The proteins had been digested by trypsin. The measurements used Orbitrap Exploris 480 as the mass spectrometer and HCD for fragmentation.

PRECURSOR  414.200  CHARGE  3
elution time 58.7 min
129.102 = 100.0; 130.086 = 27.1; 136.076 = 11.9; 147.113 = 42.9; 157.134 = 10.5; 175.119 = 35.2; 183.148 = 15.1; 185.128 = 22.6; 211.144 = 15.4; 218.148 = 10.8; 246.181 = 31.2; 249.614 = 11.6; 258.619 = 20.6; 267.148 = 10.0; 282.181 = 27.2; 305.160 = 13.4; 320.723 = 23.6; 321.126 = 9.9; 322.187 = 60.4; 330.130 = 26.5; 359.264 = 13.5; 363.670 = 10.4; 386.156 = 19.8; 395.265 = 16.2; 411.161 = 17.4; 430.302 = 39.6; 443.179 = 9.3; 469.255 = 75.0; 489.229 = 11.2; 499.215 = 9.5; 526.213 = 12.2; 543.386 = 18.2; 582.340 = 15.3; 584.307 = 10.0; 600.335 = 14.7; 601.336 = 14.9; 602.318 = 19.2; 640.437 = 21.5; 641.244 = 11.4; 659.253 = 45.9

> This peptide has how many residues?
The peptide has 10 residues.

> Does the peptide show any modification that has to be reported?
The answer is yes: cyclisation to pyroglutamate on the N-terminus.

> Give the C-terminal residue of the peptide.
Residue: arginine (R).

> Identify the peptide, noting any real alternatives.
#1 [-17.0265]-QHHGTDLFFR, probability 0.99

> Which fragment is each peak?
y1 = 175.12, y2-17 = 305.16, b6-18(2+) = 321.13, y2 = 322.19, b6(2+) = 330.13, b3 = 386.16, int. HGTD = 411.16, b4 = 443.18, y3 = 469.26, b5-18 = 526.21, y4 = 582.34, b6-18 = 641.24, b6 = 659.25
Probably co-isolated: IKTDGSPLAIVK (3+), giving y1 = 147.11, y2 = 246.18, y3 = 359.26, y4 = 430.30, y5 = 543.39, b6 = 602.32, y6 = 640.44